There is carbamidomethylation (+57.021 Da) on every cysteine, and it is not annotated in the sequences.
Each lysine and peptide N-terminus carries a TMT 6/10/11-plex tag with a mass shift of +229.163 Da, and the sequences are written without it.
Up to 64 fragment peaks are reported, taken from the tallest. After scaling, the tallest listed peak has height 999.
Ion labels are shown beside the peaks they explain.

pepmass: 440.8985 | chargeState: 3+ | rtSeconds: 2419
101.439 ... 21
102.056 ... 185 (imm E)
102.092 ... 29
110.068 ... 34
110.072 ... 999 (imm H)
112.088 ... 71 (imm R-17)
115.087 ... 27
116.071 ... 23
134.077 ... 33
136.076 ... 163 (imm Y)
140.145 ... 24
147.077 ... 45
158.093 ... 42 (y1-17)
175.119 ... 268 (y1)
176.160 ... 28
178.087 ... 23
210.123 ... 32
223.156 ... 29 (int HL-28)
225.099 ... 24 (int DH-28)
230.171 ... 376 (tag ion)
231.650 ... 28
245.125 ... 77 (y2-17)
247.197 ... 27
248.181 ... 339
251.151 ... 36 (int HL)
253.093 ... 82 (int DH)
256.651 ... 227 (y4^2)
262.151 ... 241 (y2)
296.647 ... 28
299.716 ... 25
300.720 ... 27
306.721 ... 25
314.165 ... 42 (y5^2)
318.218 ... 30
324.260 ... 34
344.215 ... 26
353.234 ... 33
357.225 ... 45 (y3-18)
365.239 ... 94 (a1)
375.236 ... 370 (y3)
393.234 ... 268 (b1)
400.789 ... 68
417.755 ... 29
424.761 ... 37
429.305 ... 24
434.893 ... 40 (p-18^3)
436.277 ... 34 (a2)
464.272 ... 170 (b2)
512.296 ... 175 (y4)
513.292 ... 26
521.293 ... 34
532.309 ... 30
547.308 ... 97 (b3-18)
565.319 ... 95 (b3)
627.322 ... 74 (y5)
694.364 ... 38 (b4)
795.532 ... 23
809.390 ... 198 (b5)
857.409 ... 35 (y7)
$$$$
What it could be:
- YATEDHLSR - confident, 99%
Chemical formula: C54[13C]4H90N15[15N]O19
Monoisotopic mass: 1319.6673 Da
Precursor error: +4.8 ppm
Intensity explained: 79%
Taxon: Mus musculus
Measured neutral mass: 1319.674 Da

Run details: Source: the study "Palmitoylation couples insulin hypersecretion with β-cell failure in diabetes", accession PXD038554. Sample species: Mus musculus. Sample details: material: pancreatic islets; extract: acyl-RAC palmitoylated protein enrichment. Proteolysis was carried out with trypsin. What were the spectra measured on? Q Exactive HF.